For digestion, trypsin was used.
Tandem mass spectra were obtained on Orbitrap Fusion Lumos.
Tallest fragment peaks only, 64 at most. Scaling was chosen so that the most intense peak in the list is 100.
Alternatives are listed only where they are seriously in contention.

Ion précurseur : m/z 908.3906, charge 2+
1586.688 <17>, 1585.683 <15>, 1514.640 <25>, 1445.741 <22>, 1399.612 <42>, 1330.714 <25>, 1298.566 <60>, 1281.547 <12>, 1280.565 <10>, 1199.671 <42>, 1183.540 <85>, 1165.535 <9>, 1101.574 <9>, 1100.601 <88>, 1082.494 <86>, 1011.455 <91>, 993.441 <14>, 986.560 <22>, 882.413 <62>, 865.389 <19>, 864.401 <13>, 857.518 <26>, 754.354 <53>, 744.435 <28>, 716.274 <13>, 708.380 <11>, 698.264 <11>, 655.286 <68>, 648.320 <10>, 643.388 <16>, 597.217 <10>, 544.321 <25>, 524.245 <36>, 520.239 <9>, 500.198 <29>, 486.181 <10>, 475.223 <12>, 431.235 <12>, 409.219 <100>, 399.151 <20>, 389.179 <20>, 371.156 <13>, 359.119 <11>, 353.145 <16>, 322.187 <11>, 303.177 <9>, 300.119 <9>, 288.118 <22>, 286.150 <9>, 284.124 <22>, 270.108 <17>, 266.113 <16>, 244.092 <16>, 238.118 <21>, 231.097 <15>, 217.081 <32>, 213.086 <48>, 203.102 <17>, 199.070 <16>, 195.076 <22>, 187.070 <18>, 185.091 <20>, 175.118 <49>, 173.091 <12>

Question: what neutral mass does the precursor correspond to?
With 1.00728 as the proton mass, (m/z − 1.00728) × 2 = 1814.767 Da.

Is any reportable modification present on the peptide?
No reportable modification.

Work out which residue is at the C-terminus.
Residue: arginine (R).

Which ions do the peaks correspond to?
175.118 y(1), 322.187 y(2), 409.219 y(3), 1011.455 y(8), 1082.494 y(9), 1183.540 y(10), 1298.566 y(11), 1399.612 y(12), 1514.640 y(13), 1585.683 y(14), 231.097 b(2), 993.441 y(8)-H2O, 1165.535 y(10)-H2O, 1280.565 y(11)-H2O, 1281.547 y(11)-NH3, 213.086 b(2)-H2O, 284.124 b(3)-H2O, 399.151 b(4)-H2O, 500.198 b(5)-H2O, 716.274 b(7)-H2O, 203.102 a(2), 173.091 int. TA, 187.070 int. AD, 199.070 int. DT-H2O, 217.081 int. DT, 244.092 int. DQ, 270.108 int. TAD-H2O, 288.118 int. TAD, 1586.688 y(14) iso1

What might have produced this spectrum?
ETADTDTADQVMESFR
Confidence: 99%

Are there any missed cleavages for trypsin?
None.

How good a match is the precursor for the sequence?
The theoretical m/z is 908.3887, which gives an error of +2.1 ppm.